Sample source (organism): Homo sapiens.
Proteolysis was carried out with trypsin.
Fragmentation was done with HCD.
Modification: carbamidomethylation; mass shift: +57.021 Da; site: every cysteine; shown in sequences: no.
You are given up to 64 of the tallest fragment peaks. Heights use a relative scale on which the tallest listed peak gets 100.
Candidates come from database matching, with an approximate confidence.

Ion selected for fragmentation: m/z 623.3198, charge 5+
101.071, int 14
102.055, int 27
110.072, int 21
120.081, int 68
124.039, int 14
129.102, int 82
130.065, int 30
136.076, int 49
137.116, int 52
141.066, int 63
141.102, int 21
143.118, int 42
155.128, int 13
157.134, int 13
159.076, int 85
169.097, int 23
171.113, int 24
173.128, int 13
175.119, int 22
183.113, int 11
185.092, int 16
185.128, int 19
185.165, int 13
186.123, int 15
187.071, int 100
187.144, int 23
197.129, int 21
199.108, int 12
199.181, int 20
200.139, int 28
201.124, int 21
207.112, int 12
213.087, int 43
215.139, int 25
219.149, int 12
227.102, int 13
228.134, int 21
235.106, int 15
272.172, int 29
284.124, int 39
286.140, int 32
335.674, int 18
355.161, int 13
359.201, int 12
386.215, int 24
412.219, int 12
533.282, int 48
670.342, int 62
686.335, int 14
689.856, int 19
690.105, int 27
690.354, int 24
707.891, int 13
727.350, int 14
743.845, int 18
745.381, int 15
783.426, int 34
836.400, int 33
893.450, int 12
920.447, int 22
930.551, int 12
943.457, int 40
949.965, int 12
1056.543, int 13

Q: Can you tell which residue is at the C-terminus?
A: R, that is, arginine.

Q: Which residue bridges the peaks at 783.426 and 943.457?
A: Peak-to-peak difference 160.031; matches cysteine (C) with carbamidomethylation, residue mass 160.031.

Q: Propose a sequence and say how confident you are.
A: GEVAPDAKSFVLNLGKDSNNLCLHFNPR
Certainty: firm

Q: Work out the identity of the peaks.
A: immonium E = 102.055, immonium H = 110.072, immonium F = 120.081, a2 = 159.076, y1 = 175.119, b2 = 187.071, y2 = 272.172, internal APD = 284.124, b3 = 286.140, y5²⁺ = 335.674, internal APDA = 355.161, y3 = 386.215, internal PDAK = 412.219, y4 = 533.282, y5 = 670.342, y11²⁺ = 686.335, y12²⁺ = 743.845, y6 = 783.426, y14²⁺ = 836.400, y7 = 943.457, y16²⁺ = 949.965, y8 = 1056.543

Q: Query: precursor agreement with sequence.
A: Expected m/z 623.3185; deviation +2.1 ppm.

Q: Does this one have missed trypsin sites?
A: 2 skipped, after K8 and K16.

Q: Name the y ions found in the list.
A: y1, y2, y3, y4, y5, y6, y7, y8, y11, y12, y14 and y16.

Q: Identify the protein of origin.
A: Galectin-1 (LGALS1, P09382), residues 22 to 49.